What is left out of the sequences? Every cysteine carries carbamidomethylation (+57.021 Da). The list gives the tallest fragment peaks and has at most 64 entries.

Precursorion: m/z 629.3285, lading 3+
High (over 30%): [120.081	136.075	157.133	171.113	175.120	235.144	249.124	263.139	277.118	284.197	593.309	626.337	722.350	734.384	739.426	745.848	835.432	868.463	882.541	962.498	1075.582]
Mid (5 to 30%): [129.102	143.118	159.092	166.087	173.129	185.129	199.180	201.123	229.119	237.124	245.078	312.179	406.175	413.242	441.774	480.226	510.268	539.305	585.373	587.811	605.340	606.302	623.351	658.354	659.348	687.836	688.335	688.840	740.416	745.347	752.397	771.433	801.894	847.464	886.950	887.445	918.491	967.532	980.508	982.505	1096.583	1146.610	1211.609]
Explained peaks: 136.075 is imm. Y; 143.118 is a2; 171.113 is b2; 175.120 is y1; 284.197 is b3; 312.179 is y2; 539.305 is y4; 606.302 is y10^2; 626.337 is y5; 687.836 is y11^2; 688.335 is y11^2 13C; 688.840 is y11^2 13C2; 739.426 is y6; 745.347 is y12^2; 745.848 is y12^2 13C; 801.894 is y13^2; 868.463 is y7; 886.950 is y15^2; 887.445 is y15^2 13C; 967.532 is y8; 1096.583 is y9; 1211.609 is y10
What it could be: {"LGLLDYDEVELSNLHR": "99%"}
PTMs: none
Precursor mass error: +2.9 ppm
Explained intensity: 32%
Bonds covered: 14 of 15
Measured neutral mass: 1884.964 Da
Probably mixed in: EFFLELTM[Oxidation]GR, 2+, precursor 629.81. Ions: 277.118 is b2; 480.226 is y4; 593.309 is y5; 722.350 is y6; 835.432 is y7; 982.505 is y8

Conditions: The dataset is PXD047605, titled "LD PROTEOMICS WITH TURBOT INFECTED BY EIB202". Organism: Scophthalmus maximus. Sample conditions: material: liver lipid droplets; time: 48 hours post-injection; treatment: PBS injection (control). Cleaved with trypsin. Fragment spectra were generated by HCD and measured on Q Exactive HF.